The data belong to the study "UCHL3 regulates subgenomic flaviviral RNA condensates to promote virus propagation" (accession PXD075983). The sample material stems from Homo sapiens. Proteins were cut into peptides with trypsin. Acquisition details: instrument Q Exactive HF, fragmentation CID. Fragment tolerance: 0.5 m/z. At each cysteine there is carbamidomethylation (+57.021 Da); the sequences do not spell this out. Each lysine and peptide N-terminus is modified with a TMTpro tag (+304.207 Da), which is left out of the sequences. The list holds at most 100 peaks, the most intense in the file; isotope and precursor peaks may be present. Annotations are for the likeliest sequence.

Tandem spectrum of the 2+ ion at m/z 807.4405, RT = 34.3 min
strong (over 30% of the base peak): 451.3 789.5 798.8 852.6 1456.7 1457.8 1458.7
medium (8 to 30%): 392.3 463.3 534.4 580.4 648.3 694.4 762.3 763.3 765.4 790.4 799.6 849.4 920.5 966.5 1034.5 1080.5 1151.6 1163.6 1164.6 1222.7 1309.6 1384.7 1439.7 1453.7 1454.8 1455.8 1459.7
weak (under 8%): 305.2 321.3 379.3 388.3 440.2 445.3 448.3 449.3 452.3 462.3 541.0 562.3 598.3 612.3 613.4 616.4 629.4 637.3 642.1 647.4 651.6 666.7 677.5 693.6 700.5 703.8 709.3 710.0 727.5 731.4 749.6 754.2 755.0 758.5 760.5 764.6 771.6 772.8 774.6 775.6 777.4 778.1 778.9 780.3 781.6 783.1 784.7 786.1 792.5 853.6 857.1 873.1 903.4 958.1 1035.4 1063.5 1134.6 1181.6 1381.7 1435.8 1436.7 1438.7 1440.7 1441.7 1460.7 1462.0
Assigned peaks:
392.3  b1
445.3  b2-H2O
451.3  y1
452.3  y1 isotope
463.3  b2
534.4  b3
580.4  y2
648.3  b4
677.5  y3-NH3
694.4  y3
762.3  b5
765.4  y4
798.8  precursor-H2O²⁺
849.4  b6
852.6  y5
853.6  y5 isotope
903.4  b7-NH3
920.5  b7
966.5  y6
1034.5  b8
1035.4  b8 isotope
1063.5  y7-NH3
1080.5  y7
1134.6  y8-NH3
1151.6  y8
1163.6  b9
1164.6  b9 isotope
1222.7  y9
Top candidate: SAANNSANEK (prob. 0.99)
Mods: only the fixed ones
Elemental formula: C54[13C]14H114N16[15N]4O24
Precursor mass error: -0.1 ppm
Matched intensity: 46%
Backbone bonds with an ion: 9 of 9
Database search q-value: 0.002
From protein: Eukaryotic translation initiation factor 4 gamma 2 (EIF4G2, P78344)
Location: 62-71
Neutral mass: 1612.866 Da
Cleavage: one end was not made by the enzyme
Order not shown by the fragments: none